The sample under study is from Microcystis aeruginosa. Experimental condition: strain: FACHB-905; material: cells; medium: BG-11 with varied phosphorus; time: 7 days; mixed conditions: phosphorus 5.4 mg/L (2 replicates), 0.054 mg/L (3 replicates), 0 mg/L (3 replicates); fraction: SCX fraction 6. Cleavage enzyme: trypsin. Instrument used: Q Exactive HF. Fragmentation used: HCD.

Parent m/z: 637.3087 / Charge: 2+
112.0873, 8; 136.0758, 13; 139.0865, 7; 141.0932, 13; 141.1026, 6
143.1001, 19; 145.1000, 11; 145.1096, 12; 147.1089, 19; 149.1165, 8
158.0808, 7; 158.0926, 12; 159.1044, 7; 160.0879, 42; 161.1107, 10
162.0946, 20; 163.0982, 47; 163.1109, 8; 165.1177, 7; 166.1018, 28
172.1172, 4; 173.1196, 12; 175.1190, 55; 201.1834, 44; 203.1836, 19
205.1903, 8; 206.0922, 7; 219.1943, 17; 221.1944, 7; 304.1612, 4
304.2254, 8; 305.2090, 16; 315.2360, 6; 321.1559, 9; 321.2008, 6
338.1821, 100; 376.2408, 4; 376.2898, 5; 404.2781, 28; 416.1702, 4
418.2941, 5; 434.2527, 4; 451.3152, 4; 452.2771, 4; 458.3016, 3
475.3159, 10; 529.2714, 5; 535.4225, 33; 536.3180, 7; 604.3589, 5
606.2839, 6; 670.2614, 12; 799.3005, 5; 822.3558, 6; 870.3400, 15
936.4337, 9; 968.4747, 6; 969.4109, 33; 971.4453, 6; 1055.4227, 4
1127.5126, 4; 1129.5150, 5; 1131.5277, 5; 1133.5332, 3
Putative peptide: [+304.2054]-VAEGC[+57.0215]DYR
Probability correct: 95%
Precursor error: -3.7 ppm
Organism: Microcystis aeruginosa
Observed mass: 1272.603 Da
Order not shown by the fragments: G4-D6
Marked peaks: 175.1190: y1 +R; 338.1821: y2 +Y; 670.2614: y5 +GC[+57.0215]D; 799.3005: y6 +E; 870.3400: y7 +A; 404.2781: b1 +[+304.2054]-V; 475.3159: b2 +A; 604.3589: b3 +E; 936.4337: b6 +GC[+57.0215]D; 158.0926: y1-NH3; 321.1559: y2-NH3; 376.2898: a1; 112.0873: imm. R-NH3; 136.0758: imm. Y; 305.2090: intact tag